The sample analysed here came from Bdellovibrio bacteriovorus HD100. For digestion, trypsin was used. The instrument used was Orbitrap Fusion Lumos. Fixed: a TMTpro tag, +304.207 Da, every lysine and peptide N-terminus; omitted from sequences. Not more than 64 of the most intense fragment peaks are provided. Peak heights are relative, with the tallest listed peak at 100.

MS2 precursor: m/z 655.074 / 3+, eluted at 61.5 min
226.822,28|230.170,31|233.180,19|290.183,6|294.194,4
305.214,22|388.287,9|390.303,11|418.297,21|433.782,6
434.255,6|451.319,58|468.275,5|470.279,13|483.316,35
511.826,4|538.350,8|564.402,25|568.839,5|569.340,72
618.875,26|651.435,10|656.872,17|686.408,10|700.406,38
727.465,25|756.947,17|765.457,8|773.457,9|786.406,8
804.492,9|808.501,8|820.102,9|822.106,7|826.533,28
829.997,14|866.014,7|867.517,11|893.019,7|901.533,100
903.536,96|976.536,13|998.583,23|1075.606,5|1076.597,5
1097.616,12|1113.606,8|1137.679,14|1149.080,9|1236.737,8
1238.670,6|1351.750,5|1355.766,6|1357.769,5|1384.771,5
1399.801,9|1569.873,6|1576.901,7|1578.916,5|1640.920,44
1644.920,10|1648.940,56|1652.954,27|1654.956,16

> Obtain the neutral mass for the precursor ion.
1962.200 Da, which is the difference m/z − 1.00728 multiplied by 3.

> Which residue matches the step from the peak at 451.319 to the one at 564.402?
Between the peaks lies a gap of 113.083, matching leucine or isoleucine (L/I), for which the residue mass is 113.084.

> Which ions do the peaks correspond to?
451.319,y1
564.402,y2
727.465,y3
826.533,y4
998.583,y6
1113.606,y7
773.457,y8++
418.297,b1
483.316,b3++
511.826,b4++
1137.679,b5
569.340,b5++
1236.737,b6
618.875,b6++
1399.801,b7
700.406,b7++
756.947,b8++
390.303,a1
305.214,tag ion

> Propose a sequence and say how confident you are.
{"IKDGDVYIK": 0.99}

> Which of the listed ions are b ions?
b1, b3, b4, b5, b6, b7 and b8.

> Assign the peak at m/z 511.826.
Ion b4++ is the peak at m/z 511.826: the first 4 residues (IKDG), charge 2+.

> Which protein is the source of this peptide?
Uncharacterized protein (Bd0857, Q6MPJ6), residues 105 to 113.

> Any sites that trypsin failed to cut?
Yes; the enzyme missed 1, after K2.